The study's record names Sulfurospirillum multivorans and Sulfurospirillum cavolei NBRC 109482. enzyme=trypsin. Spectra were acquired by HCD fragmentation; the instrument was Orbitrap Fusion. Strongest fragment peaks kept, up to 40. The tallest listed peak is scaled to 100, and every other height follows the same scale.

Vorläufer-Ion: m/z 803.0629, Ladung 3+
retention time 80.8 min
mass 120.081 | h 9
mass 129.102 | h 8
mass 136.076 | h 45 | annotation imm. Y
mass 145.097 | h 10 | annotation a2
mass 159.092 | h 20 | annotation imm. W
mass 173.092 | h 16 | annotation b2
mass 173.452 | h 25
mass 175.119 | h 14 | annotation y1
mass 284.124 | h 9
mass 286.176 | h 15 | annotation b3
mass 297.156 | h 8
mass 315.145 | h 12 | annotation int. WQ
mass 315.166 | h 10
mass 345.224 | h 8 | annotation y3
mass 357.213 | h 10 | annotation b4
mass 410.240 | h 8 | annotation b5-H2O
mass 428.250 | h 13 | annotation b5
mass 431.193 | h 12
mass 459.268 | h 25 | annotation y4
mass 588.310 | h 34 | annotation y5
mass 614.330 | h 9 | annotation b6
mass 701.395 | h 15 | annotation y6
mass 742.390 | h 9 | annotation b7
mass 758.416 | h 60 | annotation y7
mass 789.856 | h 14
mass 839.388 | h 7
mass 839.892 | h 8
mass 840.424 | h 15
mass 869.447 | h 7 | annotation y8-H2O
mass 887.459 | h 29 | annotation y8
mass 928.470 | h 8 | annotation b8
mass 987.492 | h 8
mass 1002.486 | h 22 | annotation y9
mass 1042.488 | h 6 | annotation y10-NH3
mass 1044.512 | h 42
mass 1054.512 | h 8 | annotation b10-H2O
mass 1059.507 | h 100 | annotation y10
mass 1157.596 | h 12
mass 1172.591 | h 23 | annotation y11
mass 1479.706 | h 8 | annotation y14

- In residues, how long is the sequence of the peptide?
  The peptide is 22 residues long.

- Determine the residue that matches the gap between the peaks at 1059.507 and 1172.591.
  The residue matching the gap of 113.084 is leucine or isoleucine (L/I), residue mass 113.084.

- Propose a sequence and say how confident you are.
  {"TAIAAWQWGSYLGDEGLENGIR": 0.99}

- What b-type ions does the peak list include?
  b2, b3, b4, b5, b6, b7 and b8.

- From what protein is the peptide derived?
  Branched-chain-amino-acid aminotransferase (ilvE, A0A2D3W9T2, Sulfurospirillum cavolei), residues 118 to 139 (other genes whose proteins hold it: 1).

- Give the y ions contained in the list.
  y1, y3, y4, y5, y6, y7, y8, y9, y10, y11 and y14.